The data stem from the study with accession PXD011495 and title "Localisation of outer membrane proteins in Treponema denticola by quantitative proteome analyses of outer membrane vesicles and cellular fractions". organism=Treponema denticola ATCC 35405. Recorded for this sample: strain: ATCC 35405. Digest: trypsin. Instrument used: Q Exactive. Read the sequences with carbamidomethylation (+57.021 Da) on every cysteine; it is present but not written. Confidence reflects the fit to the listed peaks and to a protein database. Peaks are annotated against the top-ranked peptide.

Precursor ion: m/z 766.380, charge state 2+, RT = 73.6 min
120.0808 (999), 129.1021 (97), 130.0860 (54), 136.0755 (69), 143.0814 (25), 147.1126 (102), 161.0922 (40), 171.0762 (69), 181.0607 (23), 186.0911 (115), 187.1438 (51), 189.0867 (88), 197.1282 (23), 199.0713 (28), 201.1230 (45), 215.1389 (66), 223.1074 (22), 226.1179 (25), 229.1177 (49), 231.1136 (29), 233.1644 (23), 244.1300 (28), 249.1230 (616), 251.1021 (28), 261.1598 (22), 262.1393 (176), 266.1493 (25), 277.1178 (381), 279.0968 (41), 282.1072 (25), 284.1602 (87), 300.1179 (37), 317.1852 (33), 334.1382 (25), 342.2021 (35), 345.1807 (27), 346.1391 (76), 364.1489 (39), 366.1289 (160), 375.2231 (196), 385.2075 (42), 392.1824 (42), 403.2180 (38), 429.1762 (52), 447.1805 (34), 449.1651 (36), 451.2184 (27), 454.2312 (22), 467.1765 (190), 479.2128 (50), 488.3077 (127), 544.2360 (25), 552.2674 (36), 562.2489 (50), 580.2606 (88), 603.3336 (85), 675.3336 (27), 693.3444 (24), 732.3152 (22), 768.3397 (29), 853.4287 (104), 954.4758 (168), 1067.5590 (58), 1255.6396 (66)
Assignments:
- 147.1126: y1
- 262.1393: y2
- 375.2231: y3
- 488.3077: y4
- 603.3336: y5
- 853.4287: y7
- 954.4758: y8
- 1067.5590: y9
- 1255.6396: y11
- 277.1178: b2
- 364.1489: b3
- 129.1021: y1-H2O
- 130.0860: y1-NH3
- 244.1300: y2-H2O
- 346.1391: b3-H2O
- 249.1230: a2
- 161.0922: int ST-CO
- 171.0762: int ST-H2O
- 187.1438: int TL-CO
- 189.0867: int ST
- 197.1282: int TL-H2O
- 201.1230: int DI-CO
- 215.1389: int TL
- 223.1074: int SY-CO
- 229.1177: int DI
- 251.1021: int SY
- 279.0968: int YD
- 342.2021: int DIL
- 366.1289: int SYD
- 392.1824: int YDI
- 403.2180: int STLT
- 467.1765: int TSYD
- 479.2128: int SYDI
- 120.0808: immonium F
- 136.0755: immonium Y
What it could be:
#1 FESTLTSYDILDK - 99%
Formula: C69H106N14O25; Calculated mass: 1530.7454 Da; Matched intensity: 81%; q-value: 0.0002; Taxon: Treponema denticola; Neutral mass: 1530.745 Da